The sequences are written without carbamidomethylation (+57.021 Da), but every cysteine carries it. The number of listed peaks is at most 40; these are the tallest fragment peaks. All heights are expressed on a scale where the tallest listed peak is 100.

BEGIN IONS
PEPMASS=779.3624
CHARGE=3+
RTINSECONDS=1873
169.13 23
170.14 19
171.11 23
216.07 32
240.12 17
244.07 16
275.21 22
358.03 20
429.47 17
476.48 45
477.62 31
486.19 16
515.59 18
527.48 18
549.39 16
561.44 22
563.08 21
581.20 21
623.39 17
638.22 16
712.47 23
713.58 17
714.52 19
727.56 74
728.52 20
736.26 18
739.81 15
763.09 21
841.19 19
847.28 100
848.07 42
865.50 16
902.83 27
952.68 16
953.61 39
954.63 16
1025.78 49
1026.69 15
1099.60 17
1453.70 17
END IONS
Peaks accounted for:
847.28 → y18(2+)
727.56 → y15(2+)
1025.78 → y22(2+)
216.07 → b2
275.21 → y2
763.09 → y16(2+)
527.48 → y4
1099.60 → y11
1453.70 → y15
486.19 → y9(2+)
638.22 → y6-17
865.50 → b10-18
739.81 → b17-18(2+)
Rank 1: NTAGGDQPAAPGTVGAMNAAGHDQK
How sure: fairly confident, 90%
PTMs: none | Formula: C94H150N32O36S | Calculated monoisotopic mass: 2335.0611 Da | Precursor error: +1.8 ppm | Intensity explained: 41% | Cleavages seen: 9 of 24 | Protein match: Exopolysaccharide production protein YjbE (BK022_15175, A0A1S1P7Y3) | Species: Methylorubrum extorquens | Residues the ladder does not order: N1-T2, G4-Q7, P8-A9, P11-V14, G15-A16, M17-G21, H22-D23, Q24-K25

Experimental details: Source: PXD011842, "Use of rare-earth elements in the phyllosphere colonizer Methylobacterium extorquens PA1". The specimen is from Methylorubrum extorquens PA1. Recorded for this sample: strain: PA1; material: bacterial cells. Proteins were subjected to digestion with trypsin. Which instrument and fragmentation? Orbitrap Fusion and HCD. MS2 resolution: low (0.5 m/z tolerance).